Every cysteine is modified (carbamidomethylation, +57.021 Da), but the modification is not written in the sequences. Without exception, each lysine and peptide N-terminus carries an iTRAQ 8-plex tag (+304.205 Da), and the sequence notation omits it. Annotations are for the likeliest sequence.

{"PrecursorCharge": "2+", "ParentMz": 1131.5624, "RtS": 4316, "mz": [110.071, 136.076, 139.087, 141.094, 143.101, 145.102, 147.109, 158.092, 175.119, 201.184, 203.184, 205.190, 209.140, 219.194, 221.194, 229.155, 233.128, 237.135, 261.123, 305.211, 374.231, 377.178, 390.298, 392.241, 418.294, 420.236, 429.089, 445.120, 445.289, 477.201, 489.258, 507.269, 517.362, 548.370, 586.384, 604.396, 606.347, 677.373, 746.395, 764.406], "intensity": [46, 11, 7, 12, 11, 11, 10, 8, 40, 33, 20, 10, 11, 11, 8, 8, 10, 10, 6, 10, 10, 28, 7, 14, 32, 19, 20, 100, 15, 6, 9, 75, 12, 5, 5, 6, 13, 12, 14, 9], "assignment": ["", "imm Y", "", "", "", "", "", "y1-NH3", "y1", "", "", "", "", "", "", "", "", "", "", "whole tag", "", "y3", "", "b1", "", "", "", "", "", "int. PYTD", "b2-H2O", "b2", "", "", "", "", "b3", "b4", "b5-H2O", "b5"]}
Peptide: SDVASLVAFGGTPYTDSDR - probable
Modifications: only the fixed ones
Chemical formula: C91[13C]7H152N25[15N]O35
Calculated monoisotopic mass: 2261.1119 Da
Precursor mass error: -0.7 ppm
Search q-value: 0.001
Precursor neutral mass: 2261.110 Da

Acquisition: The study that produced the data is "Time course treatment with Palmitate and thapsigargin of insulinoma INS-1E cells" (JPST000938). Sample species: Rattus rattus. The sample: material: INS-1E insulinoma cells; strain: INS-1E. Protease for the digest: trypsin. Measured on LTQ Orbitrap Velos (HCD).